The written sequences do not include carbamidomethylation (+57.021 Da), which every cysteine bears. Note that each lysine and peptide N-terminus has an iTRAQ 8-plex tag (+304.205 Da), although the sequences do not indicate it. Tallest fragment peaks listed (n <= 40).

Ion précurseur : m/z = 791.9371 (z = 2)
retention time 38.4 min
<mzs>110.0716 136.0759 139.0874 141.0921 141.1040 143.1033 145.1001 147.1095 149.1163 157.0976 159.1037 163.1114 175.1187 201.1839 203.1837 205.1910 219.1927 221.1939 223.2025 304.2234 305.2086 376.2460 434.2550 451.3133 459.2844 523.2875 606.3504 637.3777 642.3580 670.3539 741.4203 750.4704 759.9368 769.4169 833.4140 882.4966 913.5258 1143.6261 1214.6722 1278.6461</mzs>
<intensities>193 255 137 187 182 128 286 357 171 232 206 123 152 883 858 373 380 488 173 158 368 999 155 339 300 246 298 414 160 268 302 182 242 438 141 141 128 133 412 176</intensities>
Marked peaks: 451.3133 = y1 +K, 637.3777 = y3 +GE, 750.4704 = y4 +I, 913.5258 = y5 +Y, 376.2460 = b1 +A, 523.2875 = b2 +M(+15.99), 670.3539 = b3 +F, 833.4140 = b4 +Y, 1143.6261 = y7-CH4SO, 459.2844 = b2-CH4SO, 606.3504 = b3-CH4SO, 769.4169 = b4-CH4SO, 882.4966 = b5-CH4SO, 642.3580 = a3, 759.9368 = precursor-CH4SO++, 136.0759 = immonium Y
Best candidate: AM(+15.99)FYIGEK
Estimated probability: 99%
Molecular formula: C59[13C]14H115N15[15N]2O19S | Calculated monoisotopic mass: 1581.8686 Da | Observed mass: 1581.860 Da

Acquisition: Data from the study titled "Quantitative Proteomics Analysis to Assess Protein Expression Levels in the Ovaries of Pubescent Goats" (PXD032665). Sample species: Capra hircus. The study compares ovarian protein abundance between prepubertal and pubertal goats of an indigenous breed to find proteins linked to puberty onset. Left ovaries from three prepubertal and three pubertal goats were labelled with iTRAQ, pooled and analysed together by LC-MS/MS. Experimental condition: strain: Anhui white goat; material: ovary; itraq mix: prepubertal and pubertal ovaries. Digestion enzyme: trypsin. The data come from Q Exactive HF.